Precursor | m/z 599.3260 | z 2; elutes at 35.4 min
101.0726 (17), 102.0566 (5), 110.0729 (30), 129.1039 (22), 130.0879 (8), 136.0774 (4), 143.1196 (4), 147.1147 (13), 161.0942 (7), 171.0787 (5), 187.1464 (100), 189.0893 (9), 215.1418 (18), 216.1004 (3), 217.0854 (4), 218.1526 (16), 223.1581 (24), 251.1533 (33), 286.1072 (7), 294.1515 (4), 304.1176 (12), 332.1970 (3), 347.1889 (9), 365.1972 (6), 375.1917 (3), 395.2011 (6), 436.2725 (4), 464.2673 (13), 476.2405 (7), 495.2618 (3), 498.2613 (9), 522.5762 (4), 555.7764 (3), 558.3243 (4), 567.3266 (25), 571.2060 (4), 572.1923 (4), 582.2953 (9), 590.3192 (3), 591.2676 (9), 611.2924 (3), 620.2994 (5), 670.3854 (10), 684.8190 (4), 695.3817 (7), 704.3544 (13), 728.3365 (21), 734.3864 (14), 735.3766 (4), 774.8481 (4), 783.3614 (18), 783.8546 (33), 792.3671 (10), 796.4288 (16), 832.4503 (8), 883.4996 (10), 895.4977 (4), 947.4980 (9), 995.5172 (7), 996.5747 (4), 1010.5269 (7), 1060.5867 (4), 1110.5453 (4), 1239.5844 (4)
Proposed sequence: HLNVPIETM[Oxidation]K, near certain
Modifications: oxidation on M9
Elemental formula: C52H88N14O16S
Monoisotopic mass: 1196.6223 Da
Explained intensity: 37%
Bonds covered: 7 of 9
Precursor neutral mass: 1196.637 Da
Stretches of unproven order: P5-E7
Identified fragments: 102.06 = imm. E; 110.07 = imm. H; 129.10 = y1-H2O; 130.09 = y1-NH3; 147.11 = y1; 223.16 = a2; 251.15 = b2; 294.15 = y2; 347.19 = b3-H2O; 365.20 = b3; 395.20 = y3; 436.27 = a4; 464.27 = b4; 567.33 = parent-CH4SO^2; 590.32 = parent-H2O^2; 620.30 = y5-NH3; 670.39 = y6-CH4SO; 734.39 = y6; 883.50 = y8-CH4SO; 947.50 = y8; 1060.59 = y9
Probable second peptide in the scan: TLQSEEDYKIDEEAK, charge 3, m/z 599.96; its peaks: 215.14 = b2; 218.15 = y2; 476.24 = y4; 591.27 = y5; 704.35 = y6; 832.45 = y7; 995.52 = y8; 1110.55 = y9; 1239.58 = y10

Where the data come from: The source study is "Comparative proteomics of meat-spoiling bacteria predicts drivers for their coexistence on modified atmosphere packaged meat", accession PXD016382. Cleaved with trypsin. Mass spectrometer Q Exactive HF-X, fragmentation HCD.